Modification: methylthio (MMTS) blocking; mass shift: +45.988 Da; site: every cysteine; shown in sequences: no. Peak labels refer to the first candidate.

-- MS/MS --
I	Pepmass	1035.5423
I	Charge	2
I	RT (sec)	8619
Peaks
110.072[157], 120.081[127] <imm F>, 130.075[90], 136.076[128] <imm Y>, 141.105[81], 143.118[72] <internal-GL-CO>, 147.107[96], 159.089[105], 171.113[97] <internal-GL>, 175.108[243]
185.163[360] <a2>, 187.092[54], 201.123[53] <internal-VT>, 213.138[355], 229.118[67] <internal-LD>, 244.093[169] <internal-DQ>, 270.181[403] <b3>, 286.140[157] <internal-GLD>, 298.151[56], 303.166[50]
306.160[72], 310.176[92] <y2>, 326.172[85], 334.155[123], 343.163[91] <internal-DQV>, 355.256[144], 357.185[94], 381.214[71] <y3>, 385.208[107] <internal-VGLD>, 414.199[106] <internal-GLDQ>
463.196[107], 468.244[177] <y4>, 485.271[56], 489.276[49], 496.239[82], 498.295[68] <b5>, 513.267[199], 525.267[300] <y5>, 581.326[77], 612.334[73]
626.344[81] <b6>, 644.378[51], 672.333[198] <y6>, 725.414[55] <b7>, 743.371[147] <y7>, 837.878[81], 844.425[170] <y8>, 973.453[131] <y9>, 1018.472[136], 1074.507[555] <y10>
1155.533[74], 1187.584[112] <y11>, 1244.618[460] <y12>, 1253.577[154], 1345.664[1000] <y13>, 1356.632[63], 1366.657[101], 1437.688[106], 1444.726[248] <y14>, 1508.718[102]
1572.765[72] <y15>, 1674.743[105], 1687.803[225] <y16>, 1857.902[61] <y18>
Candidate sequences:
- IVGLDQVTGITETAFGSAYK: 0.99
PTMs: none
Elemental formula: C93H148N22O31
Matched intensity: 64%
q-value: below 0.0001

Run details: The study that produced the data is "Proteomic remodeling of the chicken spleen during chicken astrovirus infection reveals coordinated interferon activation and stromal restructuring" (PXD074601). The specimen is from Gallus gallus. Conditions of this sample: strain: specific-pathogen-free White Leghorn; material: spleen; time: 4 days post-infection. The proteins were cleaved with trypsin. Instrument = Q Exactive.